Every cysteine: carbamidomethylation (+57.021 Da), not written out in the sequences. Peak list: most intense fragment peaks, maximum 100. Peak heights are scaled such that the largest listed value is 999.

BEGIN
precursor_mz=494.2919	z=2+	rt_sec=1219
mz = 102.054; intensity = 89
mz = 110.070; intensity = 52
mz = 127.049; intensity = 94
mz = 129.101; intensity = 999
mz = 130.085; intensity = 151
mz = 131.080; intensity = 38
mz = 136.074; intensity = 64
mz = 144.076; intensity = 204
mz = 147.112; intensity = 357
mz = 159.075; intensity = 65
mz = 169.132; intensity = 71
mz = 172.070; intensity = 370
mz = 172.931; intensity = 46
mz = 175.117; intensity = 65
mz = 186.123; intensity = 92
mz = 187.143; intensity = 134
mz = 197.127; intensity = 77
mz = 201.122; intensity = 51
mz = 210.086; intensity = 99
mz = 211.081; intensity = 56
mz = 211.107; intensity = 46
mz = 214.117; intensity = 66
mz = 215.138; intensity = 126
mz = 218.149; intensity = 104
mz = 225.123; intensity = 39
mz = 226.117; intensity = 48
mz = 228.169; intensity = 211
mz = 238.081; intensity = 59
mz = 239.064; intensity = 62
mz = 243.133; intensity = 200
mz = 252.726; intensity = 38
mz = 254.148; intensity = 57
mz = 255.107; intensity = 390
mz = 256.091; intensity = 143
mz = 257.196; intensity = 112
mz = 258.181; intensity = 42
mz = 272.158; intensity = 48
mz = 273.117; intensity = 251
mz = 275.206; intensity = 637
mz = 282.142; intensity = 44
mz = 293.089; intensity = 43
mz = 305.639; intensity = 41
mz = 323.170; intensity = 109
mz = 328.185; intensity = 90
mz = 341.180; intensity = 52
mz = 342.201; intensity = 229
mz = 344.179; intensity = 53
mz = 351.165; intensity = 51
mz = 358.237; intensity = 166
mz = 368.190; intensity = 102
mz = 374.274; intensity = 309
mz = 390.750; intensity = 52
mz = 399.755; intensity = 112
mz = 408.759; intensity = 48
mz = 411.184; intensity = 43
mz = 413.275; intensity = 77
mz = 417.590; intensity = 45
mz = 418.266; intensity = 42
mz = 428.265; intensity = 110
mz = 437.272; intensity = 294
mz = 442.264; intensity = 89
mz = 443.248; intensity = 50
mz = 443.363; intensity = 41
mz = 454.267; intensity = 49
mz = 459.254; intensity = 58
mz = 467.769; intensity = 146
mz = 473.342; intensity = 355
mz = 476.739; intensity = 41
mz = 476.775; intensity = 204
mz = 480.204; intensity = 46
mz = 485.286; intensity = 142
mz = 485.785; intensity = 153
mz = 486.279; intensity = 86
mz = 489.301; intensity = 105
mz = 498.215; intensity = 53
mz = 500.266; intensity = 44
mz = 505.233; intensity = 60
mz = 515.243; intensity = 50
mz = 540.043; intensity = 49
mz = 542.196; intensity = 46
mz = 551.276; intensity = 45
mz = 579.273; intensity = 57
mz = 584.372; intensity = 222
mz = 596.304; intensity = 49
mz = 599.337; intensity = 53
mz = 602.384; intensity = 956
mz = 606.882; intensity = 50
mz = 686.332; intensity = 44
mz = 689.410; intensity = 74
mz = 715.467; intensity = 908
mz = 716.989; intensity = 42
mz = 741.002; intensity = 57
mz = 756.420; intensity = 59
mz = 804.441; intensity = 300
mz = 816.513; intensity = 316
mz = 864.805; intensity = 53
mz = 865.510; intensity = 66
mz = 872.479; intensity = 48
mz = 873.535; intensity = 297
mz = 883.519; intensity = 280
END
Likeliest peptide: NGTIEVVKK (confidence 0.99)
Modifications: none
Elemental formula: C43H78N12O14
Theoretical neutral mass: 986.5760 Da
Species: Flavobacterium johnsoniae
Measured neutral mass: 986.569 Da
Order not shown by the fragments: none
Labelled peaks: 129.101 is y1-H2O, 602.384 is y5, 715.467 is y6, 275.206 is y2, 255.107 is b3-H2O, 172.070 is b2, 147.112 is y1, 473.342 is y4, 816.513 is y7, 374.274 is y3, 873.535 is y8, 437.272 is y8^2+, 273.117 is b3, 342.201 is int(IEV), 584.372 is y5-H2O, 228.169 is int(VK), 144.076 is a2, 243.133 is int(IE), 358.237 is y6^2+, 485.785 is precursor-H2O^2+ isotope, 130.085 is y1-NH3, 256.091 is b3-NH3, 485.286 is precursor-H2O^2+, 187.143 is int(TI-CO), 215.138 is int(TI), 257.196 is y2-H2O, 399.755 is y7-H2O^2+, 428.265 is y8-H2O^2+, 368.190 is b4-H2O, 328.185 is int(EVV), 102.054 is imm(E), 197.127 is int(TI-H2O), 159.075 is int(GT), 254.148 is int(GTI-H2O), 344.179 is int(TIE), 498.215 is b5-NH3, 515.243 is b5, 443.248 is int(TIEV), 596.304 is b6-H2O, 272.158 is int(GTI), 408.759 is y7^2+, 258.181 is y2-NH3, 225.123 is int(IE-H2O), 131.080 is int(GT-CO)
Apparently also in the isolation window: GKDSIAAVTK (2+), giving 186.123 is b2, 418.266 is y4, 489.301 is y5, 689.410 is y7, 804.441 is y8

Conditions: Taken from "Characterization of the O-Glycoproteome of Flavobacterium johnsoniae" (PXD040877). The sample was taken from Flavobacterium johnsoniae UW101. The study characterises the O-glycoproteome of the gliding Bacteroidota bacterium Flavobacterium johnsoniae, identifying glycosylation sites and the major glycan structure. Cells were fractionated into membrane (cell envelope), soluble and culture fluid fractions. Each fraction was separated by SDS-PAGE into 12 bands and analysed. The sample was digested using trypsin. The instrument in this experiment was Orbitrap Fusion Lumos.